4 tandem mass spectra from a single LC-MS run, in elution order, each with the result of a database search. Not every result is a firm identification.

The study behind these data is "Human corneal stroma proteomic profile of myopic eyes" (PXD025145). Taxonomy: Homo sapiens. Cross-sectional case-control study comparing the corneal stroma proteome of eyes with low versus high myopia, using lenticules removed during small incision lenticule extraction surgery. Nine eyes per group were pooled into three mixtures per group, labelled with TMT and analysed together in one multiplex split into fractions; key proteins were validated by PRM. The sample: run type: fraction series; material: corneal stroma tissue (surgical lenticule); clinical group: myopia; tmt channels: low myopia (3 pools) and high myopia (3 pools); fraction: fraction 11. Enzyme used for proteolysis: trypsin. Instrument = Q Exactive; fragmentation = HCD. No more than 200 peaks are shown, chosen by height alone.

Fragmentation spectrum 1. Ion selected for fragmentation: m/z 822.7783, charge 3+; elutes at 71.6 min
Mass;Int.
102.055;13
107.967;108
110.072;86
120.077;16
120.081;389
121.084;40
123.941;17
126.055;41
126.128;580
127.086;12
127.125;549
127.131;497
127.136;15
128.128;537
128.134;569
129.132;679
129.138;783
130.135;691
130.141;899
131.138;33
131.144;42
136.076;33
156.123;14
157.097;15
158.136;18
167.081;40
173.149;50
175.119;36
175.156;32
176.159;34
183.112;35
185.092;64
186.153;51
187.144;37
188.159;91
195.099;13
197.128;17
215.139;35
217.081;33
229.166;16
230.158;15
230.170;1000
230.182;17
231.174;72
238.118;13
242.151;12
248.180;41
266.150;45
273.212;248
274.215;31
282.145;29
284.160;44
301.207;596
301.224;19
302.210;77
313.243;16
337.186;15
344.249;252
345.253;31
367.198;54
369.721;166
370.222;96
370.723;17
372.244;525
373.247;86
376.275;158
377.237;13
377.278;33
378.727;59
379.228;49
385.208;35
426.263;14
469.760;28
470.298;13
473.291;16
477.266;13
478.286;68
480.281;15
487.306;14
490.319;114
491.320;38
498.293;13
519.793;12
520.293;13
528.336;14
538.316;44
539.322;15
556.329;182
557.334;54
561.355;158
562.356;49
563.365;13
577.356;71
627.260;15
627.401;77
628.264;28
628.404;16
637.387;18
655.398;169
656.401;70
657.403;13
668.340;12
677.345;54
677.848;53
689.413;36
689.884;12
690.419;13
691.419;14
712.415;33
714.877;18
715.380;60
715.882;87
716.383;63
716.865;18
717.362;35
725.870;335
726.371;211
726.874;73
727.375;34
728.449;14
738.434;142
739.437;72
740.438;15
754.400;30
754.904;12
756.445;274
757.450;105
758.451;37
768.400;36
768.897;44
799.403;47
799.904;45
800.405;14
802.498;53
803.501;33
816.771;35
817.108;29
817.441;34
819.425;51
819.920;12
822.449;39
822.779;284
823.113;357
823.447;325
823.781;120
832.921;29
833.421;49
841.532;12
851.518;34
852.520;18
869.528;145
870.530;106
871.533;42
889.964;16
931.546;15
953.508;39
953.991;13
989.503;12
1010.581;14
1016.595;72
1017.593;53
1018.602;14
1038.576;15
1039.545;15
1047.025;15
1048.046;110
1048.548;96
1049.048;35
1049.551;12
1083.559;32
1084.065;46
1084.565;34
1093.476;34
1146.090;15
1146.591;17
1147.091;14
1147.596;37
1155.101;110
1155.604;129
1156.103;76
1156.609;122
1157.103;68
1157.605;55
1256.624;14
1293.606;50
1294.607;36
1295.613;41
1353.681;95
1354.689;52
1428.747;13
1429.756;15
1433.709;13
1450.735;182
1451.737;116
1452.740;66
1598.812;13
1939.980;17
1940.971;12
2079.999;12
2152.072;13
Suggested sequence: no peptide assigned
Precursor neutral mass: 2465.313 Da

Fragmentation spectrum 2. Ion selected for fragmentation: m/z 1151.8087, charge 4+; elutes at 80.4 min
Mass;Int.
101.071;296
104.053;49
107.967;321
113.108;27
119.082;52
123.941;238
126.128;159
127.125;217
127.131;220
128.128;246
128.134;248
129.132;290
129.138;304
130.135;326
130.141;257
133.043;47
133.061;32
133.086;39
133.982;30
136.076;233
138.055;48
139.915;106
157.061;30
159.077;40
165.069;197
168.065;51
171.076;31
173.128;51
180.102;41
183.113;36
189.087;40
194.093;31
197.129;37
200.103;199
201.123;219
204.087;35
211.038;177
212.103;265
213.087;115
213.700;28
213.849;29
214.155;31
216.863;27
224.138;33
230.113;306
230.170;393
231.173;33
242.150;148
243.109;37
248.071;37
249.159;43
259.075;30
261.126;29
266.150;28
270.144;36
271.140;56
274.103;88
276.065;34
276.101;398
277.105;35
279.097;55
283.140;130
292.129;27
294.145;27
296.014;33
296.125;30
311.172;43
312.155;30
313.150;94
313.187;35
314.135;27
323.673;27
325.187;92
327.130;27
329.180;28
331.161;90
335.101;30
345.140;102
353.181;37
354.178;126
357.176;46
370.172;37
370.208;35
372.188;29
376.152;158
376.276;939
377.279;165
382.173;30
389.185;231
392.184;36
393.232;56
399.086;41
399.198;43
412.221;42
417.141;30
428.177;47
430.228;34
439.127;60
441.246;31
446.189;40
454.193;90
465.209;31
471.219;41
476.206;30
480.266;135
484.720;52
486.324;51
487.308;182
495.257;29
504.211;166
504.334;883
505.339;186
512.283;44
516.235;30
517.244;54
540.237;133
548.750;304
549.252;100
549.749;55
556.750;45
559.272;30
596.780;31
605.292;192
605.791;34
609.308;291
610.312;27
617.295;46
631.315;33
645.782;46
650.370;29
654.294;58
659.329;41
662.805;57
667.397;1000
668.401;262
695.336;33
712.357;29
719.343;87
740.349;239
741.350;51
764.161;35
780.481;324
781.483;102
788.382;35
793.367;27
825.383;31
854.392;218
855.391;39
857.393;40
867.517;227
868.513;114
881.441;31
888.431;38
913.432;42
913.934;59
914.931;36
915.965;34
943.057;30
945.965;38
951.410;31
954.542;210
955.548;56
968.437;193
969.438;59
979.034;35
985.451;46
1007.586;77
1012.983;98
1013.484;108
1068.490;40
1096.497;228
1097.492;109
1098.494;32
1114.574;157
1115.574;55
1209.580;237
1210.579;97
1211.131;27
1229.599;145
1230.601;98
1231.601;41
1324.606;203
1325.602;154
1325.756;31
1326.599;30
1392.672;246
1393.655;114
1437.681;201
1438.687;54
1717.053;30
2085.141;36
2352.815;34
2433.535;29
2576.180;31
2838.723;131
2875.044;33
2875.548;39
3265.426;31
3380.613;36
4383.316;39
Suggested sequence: [+229.1629]-YSEMNNQIDIM[+15.9949]QLQAAQTVTQTSADAIYDC[+57.0215]SSLYQK[+229.1629] as its M+1 isotope - 98%
Modifications: a TMT 6/10/11-plex tag on the N-terminus, oxidation on M11, carbamidomethylation on C30 and a TMT 6/10/11-plex tag on K36
Protein's organism: Homo sapiens
Precursor neutral mass: 4603.206 Da (M+1 peak)
Order taken from the database: M11-I27
Fragment assignments:
* 101.071 = imm Q
* 104.053 = imm M
* 126.128 = reporter ion
* 127.125 = reporter ion
* 127.131 = reporter ion
* 128.128 = reporter ion
* 128.134 = reporter ion
* 129.132 = reporter ion
* 129.138 = reporter ion
* 130.135 = reporter ion
* 130.141 = reporter ion
* 133.043 = imm C(cam)
* 136.076 = imm Y
* 159.077 = int SA
* 171.076 = int TS-H2O
* 173.128 = int TV-CO
* 183.113 = int TV-H2O
* 189.087 = int TS
* 200.103 = int QA
* 201.123 = int TV
* 212.103 = int QT-H2O
* 214.155 = int QI-CO
* 230.113 = int QT
* 230.170 = whole tag
* 231.173 = whole tag 13C
* 242.150 = int QI
* 243.109 = int NQ
* 248.071 = int C[+57.0215]S
* 261.126 = int IM[+15.9949]
* 271.140 = int QAA
* 274.103 = int SAD
* 276.065 = int DC[+57.0215]
* 276.101 = int M[+15.9949]Q
* 277.105 = int M[+15.9949]Q 13C
* 279.097 = int YD
* 292.129 = int YQ
* 311.172 = int QTV-H2O
* 313.150 = int TQT-H2O
* 313.187 = int LQA
* 329.180 = int QTV
* 331.161 = int TQT
* 335.101 = int C[+57.0215]SS
* 345.140 = int SADA
* 357.176 = int QID
* 370.208 = int QLQ
* 372.188 = int AAQT
* 376.152 = int DIM[+15.9949]
* 376.276 = y1
* 377.279 = y1 13C
* 389.185 = int IM[+15.9949]Q
* 392.184 = int IYD
* 393.232 = b1
* 399.198 = int QAAQ
* 430.228 = int QTVT
* 439.127 = int YDC[+57.0215]
* 441.246 = int QLQA
* 471.219 = int NQID
* 480.266 = b2
* 486.324 = y2-H2O
* 487.308 = y2-NH3
* 504.211 = int DIM[+15.9949]Q
* 504.334 = y2
* 505.339 = y2 13C
* 517.244 = int M[+15.9949]QLQ
* 609.308 = b3
* 610.312 = b3 13C
* 650.370 = y3-NH3
* 667.397 = y3
* 668.401 = y3 13C
* 712.357 = a4
* 740.349 = b4
* 741.350 = b4 13C
* 780.481 = y4
* 781.483 = y4 13C
* 854.392 = b5
* 855.391 = b5 13C
* 867.517 = y5
* 868.513 = y5 13C
* 951.410 = b6-NH3
* 954.542 = y6
* 955.548 = y6 13C
* 968.437 = b6
* 969.438 = b6 13C
* 1096.497 = b7
* 1097.492 = b7 13C
* 1098.494 = b7 13C2
* 1114.574 = y7
* 1115.574 = y7 13C
* 1209.580 = b8
* 1210.579 = b8 13C
* 1229.599 = y8
* 1230.601 = y8 13C
* 1231.601 = y8 13C2
* 1324.606 = b9
* 1325.602 = b9 13C
* 1326.599 = b9 13C2
* 1392.672 = y9
* 1437.681 = b10
* 1438.687 = b10 13C

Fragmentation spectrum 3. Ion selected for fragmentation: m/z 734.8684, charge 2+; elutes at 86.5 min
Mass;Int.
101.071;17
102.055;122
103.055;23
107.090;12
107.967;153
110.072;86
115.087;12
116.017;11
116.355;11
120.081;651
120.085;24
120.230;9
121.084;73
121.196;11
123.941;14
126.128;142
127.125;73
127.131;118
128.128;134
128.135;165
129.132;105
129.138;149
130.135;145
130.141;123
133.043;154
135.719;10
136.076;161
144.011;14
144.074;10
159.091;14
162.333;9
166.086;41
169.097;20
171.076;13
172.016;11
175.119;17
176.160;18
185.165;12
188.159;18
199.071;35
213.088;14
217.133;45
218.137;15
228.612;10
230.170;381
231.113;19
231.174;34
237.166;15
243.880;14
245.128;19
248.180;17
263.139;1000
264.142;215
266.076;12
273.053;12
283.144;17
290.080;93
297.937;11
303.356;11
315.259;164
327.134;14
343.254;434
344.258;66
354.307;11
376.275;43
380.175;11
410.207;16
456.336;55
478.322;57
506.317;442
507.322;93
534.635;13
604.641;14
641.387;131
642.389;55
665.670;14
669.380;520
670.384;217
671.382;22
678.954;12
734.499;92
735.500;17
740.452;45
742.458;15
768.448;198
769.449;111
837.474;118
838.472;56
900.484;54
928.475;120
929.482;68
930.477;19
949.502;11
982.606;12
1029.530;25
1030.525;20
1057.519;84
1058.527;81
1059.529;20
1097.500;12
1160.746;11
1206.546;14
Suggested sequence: [+229.1629]-LYYVC[+57.0215]EFPF as its M+2 isotope - 99%
Modifications: a TMT 6/10/11-plex tag on the N-terminus and carbamidomethylation on C5
Protein's organism: Homo sapiens
Precursor neutral mass: 1467.722 Da (M+2 peak)
Order taken from the database: none
Fragment assignments:
* 102.055 = imm E
* 120.081 = imm F
* 121.084 = imm F 13C
* 126.128 = reporter ion
* 127.125 = reporter ion
* 127.131 = reporter ion
* 128.128 = reporter ion
* 128.135 = reporter ion
* 129.132 = reporter ion
* 129.138 = reporter ion
* 130.135 = reporter ion
* 130.141 = reporter ion
* 133.043 = imm C(cam)
* 136.076 = imm Y
* 166.086 = y1
* 230.170 = whole tag
* 231.174 = whole tag 13C
* 245.128 = y2-H2O
* 263.139 = y2
* 264.142 = y2 13C
* 290.080 = int C[+57.0215]E
* 315.259 = a1
* 327.134 = int YY
* 343.254 = b1
* 344.258 = b1 13C
* 410.207 = y3
* 478.322 = a2
* 506.317 = b2
* 507.322 = b2 13C
* 641.387 = a3
* 642.389 = a3 13C
* 669.380 = b3
* 670.384 = b3 13C
* 671.382 = b3 13C2
* 740.452 = a4
* 768.448 = b4
* 769.449 = b4 13C
* 900.484 = a5
* 928.475 = b5
* 929.482 = b5 13C
* 1029.530 = a6
* 1030.525 = a6 13C
* 1057.519 = b6
* 1058.527 = b6 13C
* 1059.529 = b6 13C2

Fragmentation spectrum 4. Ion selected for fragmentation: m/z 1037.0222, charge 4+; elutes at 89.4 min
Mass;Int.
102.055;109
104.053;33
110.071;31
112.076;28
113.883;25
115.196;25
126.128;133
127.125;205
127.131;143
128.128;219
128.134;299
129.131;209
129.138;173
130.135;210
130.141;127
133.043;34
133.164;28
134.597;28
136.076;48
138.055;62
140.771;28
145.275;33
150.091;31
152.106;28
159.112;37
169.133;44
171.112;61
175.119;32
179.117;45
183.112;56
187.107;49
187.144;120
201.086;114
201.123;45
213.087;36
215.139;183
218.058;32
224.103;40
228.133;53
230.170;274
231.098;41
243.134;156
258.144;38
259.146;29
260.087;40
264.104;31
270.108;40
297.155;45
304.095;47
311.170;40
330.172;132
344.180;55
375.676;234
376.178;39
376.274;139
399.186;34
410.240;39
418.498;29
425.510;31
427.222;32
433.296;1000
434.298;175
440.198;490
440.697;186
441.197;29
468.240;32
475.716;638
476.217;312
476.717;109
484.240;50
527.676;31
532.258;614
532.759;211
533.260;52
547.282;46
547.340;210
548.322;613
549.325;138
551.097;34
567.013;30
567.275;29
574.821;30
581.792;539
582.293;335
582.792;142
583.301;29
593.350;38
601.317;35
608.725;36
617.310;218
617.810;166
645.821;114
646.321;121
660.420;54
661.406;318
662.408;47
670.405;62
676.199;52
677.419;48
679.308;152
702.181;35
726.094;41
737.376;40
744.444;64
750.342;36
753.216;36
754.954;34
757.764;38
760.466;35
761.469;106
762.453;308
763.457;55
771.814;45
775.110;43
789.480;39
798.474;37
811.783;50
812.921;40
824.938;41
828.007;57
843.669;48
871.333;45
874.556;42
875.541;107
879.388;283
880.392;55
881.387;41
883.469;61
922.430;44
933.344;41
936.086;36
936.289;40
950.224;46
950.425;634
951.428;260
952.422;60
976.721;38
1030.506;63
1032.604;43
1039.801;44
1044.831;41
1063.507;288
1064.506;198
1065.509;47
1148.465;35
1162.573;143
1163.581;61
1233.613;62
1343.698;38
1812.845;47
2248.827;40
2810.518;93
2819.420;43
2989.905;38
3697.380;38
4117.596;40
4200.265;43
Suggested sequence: [+229.1629]-SAMC[+57.0215]AEAIVAGLSVETLEGTTLEVGC[+57.0215]SGDMLTIN[+0.9840]GK[+229.1629] as its M+1 isotope - 90%
Modifications: a TMT 6/10/11-plex tag on the N-terminus, carbamidomethylation on C4, carbamidomethylation on C26, deamidation on N34 and a TMT 6/10/11-plex tag on K36
Protein's organism: Homo sapiens
Precursor neutral mass: 4144.060 Da (M+1 peak)
Order taken from the database: S1-C4, G11-M30
Fragment assignments:
* 102.055 = imm E
* 104.053 = imm M
* 126.128 = reporter ion
* 127.125 = reporter ion
* 127.131 = reporter ion
* 128.128 = reporter ion
* 128.134 = reporter ion
* 129.131 = reporter ion
* 129.138 = reporter ion
* 130.135 = reporter ion
* 130.141 = reporter ion
* 133.043 = imm C(cam)
* 228.133 = int VAG
* 230.170 = whole tag
* 258.144 = int GLS
* 260.087 = int SGD
* 304.095 = int GDM
* 344.180 = int ETL
* 376.274 = y1
* 433.296 = y2
* 434.298 = y2 13C
* 548.322 = y3
* 549.325 = y3 13C
* 661.406 = y4
* 662.408 = y4 13C
* 679.308 = b4
* 744.444 = y5-H2O
* 750.342 = b5
* 762.453 = y5
* 763.457 = y5 13C
* 875.541 = y6
* 879.388 = b6
* 880.392 = b6 13C
* 922.430 = a7
* 950.425 = b7
* 951.428 = b7 13C
* 1063.507 = b8
* 1064.506 = b8 13C
* 1065.509 = b8 13C2
* 1162.573 = b9
* 1163.581 = b9 13C
* 1233.613 = b10